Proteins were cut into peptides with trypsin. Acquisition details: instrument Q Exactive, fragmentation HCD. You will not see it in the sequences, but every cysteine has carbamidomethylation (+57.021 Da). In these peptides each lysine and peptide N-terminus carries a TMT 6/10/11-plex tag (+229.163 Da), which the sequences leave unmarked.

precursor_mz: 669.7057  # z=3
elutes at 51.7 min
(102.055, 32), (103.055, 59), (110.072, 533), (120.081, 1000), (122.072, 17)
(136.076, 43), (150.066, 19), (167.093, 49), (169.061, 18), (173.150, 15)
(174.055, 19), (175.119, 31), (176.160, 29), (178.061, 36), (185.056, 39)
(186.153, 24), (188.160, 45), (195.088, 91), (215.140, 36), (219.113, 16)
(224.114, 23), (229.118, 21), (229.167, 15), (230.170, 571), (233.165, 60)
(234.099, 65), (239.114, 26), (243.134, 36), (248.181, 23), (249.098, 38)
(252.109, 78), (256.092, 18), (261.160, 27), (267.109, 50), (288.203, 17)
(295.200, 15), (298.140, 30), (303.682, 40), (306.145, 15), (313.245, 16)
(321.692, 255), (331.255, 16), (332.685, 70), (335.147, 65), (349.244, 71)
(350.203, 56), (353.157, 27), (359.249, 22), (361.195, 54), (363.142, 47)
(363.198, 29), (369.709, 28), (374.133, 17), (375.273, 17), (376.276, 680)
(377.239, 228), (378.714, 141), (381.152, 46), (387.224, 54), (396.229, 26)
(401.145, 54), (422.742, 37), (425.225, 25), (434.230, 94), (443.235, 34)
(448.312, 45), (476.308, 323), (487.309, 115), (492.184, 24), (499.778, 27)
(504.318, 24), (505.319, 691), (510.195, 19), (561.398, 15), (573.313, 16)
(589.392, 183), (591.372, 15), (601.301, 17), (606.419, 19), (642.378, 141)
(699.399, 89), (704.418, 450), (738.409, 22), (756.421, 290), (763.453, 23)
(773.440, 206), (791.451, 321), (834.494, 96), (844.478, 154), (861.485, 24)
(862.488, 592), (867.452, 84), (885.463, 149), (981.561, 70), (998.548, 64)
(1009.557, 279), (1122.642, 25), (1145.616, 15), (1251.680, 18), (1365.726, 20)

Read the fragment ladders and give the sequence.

Precursor neutral mass is 2006.095 Da (m/z 669.7057, charge state 3+).

In the y series, reading runs from the C-terminus and begins at water plus a proton (19.018):
y1 376.276: +357.258 = K(+229.16)
y2 505.319: +129.043 = E
y3 642.378: +137.059 = H
y4 699.399: +57.021 = G
y5 756.421: +57.022 = G
y6 885.463: +129.042 = E
y7 998.548: +113.085 = L/I
y8 1145.616: +147.068 = F
The gap from the last y ion to the whole peptide (MH+) is 861.49, which corresponds to a gap, left open

b ladder as read from the N-terminus, with a proton (1.007) as the base:
b1 377.239: +376.232 = F with the terminal +229.16
b2 476.308: +99.069 = V
b3 589.392: +113.084 = L/I
b4 704.418: +115.026 = D
b5 791.451: +87.033 = S
b6 862.488: +71.037 = A
b7 1009.557: +147.069 = F
b8 1122.642: +113.085 = L/I
b9 1251.680: +129.038 = E
b(n) 1365.726: +114.046 = maybe N, or G + G
The whole peptide (MH+ - H2O) lies 623.37 above the last b ion, matching a gap, left open

Assigned peptide FVLDSAFLEGGHEK, theoretical mass 2006.088 Da. These steps cannot tell L from I.

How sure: very strong
Ion assignments:
102.06 → immonium E
110.07 → immonium H
120.08 → immonium F
167.09 → internal GH-CO
195.09 → internal GH
215.14 → internal LE-CO
219.11 → internal AF
229.12 → internal LD
230.17 → tag ion
233.17 → internal FL-CO
239.11 → internal HE-CO
243.13 → internal LE
249.10 → internal HE-H2O
252.11 → internal GGH
261.16 → internal FL
267.11 → internal HE
306.15 → internal SAF
321.69 → y3^2
349.24 → a1
350.20 → y4^2
359.25 → y1-NH3
369.71 → y5-H2O^2
376.28 → y1
377.24 → b1
378.71 → y5^2
381.15 → internal EGGH
434.23 → y6-H2O^2
443.24 → y6^2
448.31 → a2
476.31 → b2
487.31 → y2-H2O
499.78 → y7^2
505.32 → y2
561.40 → a3
573.31 → y8^2
589.39 → b3
642.38 → y3
699.40 → y4
704.42 → b4
738.41 → y5-H2O
756.42 → y5
763.45 → a5
773.44 → b5-H2O
791.45 → b5
834.49 → a6
844.48 → b6-H2O
862.49 → b6
867.45 → y6-H2O
885.46 → y6
981.56 → a7
998.55 → y7
1009.56 → b7
1122.64 → b8
1145.62 → y8
1251.68 → b9
1365.73 → b11